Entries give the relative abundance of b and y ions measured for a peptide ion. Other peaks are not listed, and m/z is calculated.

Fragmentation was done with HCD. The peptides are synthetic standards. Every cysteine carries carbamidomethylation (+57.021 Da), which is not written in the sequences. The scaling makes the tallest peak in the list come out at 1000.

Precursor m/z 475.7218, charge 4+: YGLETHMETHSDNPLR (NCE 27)
175.119|50 "y1+"
193.132|10 "y3++"
221.092|70 "b2+"
288.203|10 "y2+"
385.256|60 "y3+"
419.712|30 "y7++"
446.207|40 "y11+++"
470.236|90 "y8++"
479.889|120 "y12+++"
499.299|80 "y4+"
522.904|110 "y13+++"
534.757|20 "y9++"
560.598|230 "y14+++"
564.266|10 "b5+"
579.606|1000 "y15+++"
600.277|130 "y10++"
614.326|70 "y5+"
668.807|90 "y11++"
701.358|130 "y6+"
719.331|130 "y12++"
783.852|120 "y13++"
838.417|10 "y7+"

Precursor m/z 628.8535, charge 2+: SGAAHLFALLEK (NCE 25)
145.061|40 "b2+"
147.113|360 "y1+"
216.098|310 "b3+"
276.155|440 "y2+"
287.135|190 "b4+"
389.239|250 "y3+"
424.194|520 "b5+"
434.737|50 "b9++"
485.790|1000 "y8++"
491.279|80 "b10++"
502.324|110 "y4+"
521.308|480 "y9++"
537.278|550 "b6+"
555.801|30 "b11++"
556.827|310 "y10++"
573.361|210 "y5+"
585.338|200 "y11++"
684.346|180 "b7+"
720.429|660 "y6+"
755.383|270 "b8+"
833.513|750 "y7+"
868.468|570 "b9+"
970.572|530 "y8+"
981.552|560 "b10+"
1041.609|130 "y9+"
1110.594|500 "b11+"

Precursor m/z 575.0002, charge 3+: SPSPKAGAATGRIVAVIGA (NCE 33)
147.076|420 "y2+"
185.092|70 "b2+"
260.160|110 "y3+"
272.124|30 "b3+"
497.272|10 "b5+"
541.291|30 "b12++"
568.309|30 "b6+"
597.833|40 "b13++"
647.367|110 "b14++"
682.886|660 "b15++"
732.420|1000 "b16++"
788.962|150 "b17++"
817.473|30 "b18++"

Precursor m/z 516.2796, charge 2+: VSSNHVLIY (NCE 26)
182.081|980 "y1+"
187.108|80 "b2+"
295.165|260 "y2+"
312.659|30 "b6++"
369.201|150 "b7++"
425.743|60 "b8++"
525.242|110 "b5+"
624.310|200 "b6+"
737.394|1000 "b7+"
845.452|120 "y7+"
850.478|840 "b8+"
932.484|170 "y8+"

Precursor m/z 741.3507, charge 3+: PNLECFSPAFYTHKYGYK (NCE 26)
147.113|120 "y1+"
212.103|1000 "b2+"
310.176|30 "y2+"
325.187|400 "b3+"
367.198|90 "y3+"
398.211|30 "y6++"
448.735|90 "y7++"
454.230|260 "b4+"
530.261|310 "y4+"
603.801|120 "y9++"
614.260|130 "b5+"
658.356|120 "y5+"
687.846|290 "y11++"
731.362|340 "y12++"
761.329|100 "b6+"
795.415|180 "y6+"
804.896|330 "y13++"
848.361|120 "b7+"
884.911|690 "y14++"
896.462|200 "y7+"
928.427|30 "b15++"
949.433|750 "y15++"
1005.975|800 "y16++"
1016.451|140 "b9+"
1038.470|90 "b17++"
1059.526|180 "y8+"
1062.996|360 "y17++"
1163.519|50 "b10+"
1206.594|90 "y9+"
1374.684|180 "y11+"

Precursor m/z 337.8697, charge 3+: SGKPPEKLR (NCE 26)
145.061|40 "b2+"
175.119|50 "y1+"
208.653|30 "y3++"
273.156|20 "b3+"
288.203|120 "y2+"
298.656|20 "b6++"
321.700|80 "y5++"
370.227|1000 "y6++"
416.298|160 "y3+"
434.274|130 "y7++"
462.785|240 "y8++"
467.261|20 "b5+"
545.341|60 "y4+"
596.304|40 "b6+"
642.393|150 "y5+"
739.446|160 "y6+"

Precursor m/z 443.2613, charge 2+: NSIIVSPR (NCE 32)
175.119|160 "y1+"
202.082|210 "b2+"
272.172|60 "y2+"
286.182|20 "y5++"
315.166|180 "b3+"
359.204|200 "y3+"
428.250|20 "b4+"
458.272|580 "y4+"
571.356|1000 "y5+"
684.440|290 "y6+"
771.472|70 "y7+"

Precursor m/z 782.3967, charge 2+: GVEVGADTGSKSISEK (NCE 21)
147.113|250 "y1+"
157.097|100 "b2+"
286.140|370 "b3+"
363.187|260 "y3+"
385.208|120 "b4+"
513.267|100 "b6+"
563.304|80 "y5+"
590.296|450 "y12++"
628.294|410 "b7+"
639.830|1000 "y13++"
704.352|760 "y14++"
835.452|150 "y8+"
936.500|740 "y9+"
1001.490|110 "b11+"
1051.527|460 "y10+"
1122.564|100 "y11+"
1179.585|710 "y12+"
1201.606|260 "b13+"
1278.654|90 "y13+"
1417.681|120 "b15+"

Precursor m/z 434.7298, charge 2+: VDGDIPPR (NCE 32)
175.119|310 "y1+"
215.103|300 "b2+"
272.124|50 "b3+"
272.172|100 "y2+"
369.224|910 "y3+"
387.151|160 "b4+"
482.309|1000 "y4+"
597.336|70 "y5+"
654.357|690 "y6+"
769.384|690 "y7+"